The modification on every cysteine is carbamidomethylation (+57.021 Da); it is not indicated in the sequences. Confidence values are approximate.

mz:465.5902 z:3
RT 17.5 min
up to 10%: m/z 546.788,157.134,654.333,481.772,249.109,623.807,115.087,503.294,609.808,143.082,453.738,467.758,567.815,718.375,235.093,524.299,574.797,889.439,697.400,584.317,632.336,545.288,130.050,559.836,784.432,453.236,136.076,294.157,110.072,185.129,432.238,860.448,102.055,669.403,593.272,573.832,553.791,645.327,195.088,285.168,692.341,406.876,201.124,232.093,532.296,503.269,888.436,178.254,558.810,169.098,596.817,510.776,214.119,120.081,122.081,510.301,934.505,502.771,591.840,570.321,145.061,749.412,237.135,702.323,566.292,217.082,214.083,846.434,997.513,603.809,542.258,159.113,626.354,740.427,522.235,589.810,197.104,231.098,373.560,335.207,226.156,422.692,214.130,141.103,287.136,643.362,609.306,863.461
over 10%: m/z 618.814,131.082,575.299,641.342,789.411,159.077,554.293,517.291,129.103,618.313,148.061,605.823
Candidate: LAGRPMKVGHVTE
Confidence: almost certain, 99%
Modifications: none | Molecular formula: C60H103N19O17S | Intensity explained: 17% | Cleavages seen: 7 of 12 | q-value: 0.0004 | Species: Homo sapiens | Residues whose order the peaks leave open: G3-R4, P5-V8, G9-H10
Fragment ions: imm E 102.055 | imm H 110.072 | y1-H2O+ 130.050 | y1+ 148.061 | a2+ 157.134 | b2+ 185.129 | y2-H2O+ 231.098 | y2+ 249.109 | b10++ 524.299 | y5+ 542.258 | b11++ 573.832 | y11-H2O++ 596.817 | y11++ 605.823 | y12-H2O++ 632.336 | y12++ 641.342 | y9+ 997.513

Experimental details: The sample material stems from Homo sapiens. Conditions of this sample: material: cell lysate affinity pull-down; extract: anti-HA pull-down. The protease used was Glu-C. Fragmentation was carried out by HCD, with Orbitrap Fusion Lumos as the instrument.